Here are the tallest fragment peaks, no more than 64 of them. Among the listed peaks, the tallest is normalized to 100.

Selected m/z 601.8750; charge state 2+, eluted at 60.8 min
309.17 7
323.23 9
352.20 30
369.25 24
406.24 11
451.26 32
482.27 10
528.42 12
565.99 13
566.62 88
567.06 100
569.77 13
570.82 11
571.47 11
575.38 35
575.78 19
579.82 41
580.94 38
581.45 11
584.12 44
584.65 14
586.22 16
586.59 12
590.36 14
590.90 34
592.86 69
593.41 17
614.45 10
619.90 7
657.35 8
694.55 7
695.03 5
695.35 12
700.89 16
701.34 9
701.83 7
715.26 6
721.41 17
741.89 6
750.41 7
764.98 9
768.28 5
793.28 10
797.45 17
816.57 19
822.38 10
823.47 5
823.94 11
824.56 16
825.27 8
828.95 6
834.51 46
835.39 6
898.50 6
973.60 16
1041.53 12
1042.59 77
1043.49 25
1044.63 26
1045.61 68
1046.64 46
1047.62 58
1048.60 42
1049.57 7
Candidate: (+304.21)-TTLTLPPR - highly likely, 95%
Mods: a TMTpro tag on the N-terminus
Bonds covered: 3 of 7
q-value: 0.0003
Protein's organism: Streptomyces formicae
Residues the ladder does not order: T2-T4, P6-R8
Assignments:
* 369.25 = y3
* 482.27 = y4
* 797.45 = y7
* 406.24 = b1
* 721.41 = b4
* 834.51 = b5
* 816.57 = b5-H2O
* 592.86 = parent-H2O(2+)
* 835.39 = b5+i

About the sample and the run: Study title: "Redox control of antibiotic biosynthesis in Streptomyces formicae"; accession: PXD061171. The sample is from Streptomyces formicae. Experimental condition: material: whole-cell biomass; medium: SFM agar; time: 5 days growth. Enzymatic digestion was performed using trypsin. Peptides were fragmented with CID and the spectra were recorded on Orbitrap Eclipse. Expect fragment mass errors of up to 0.5 m/z.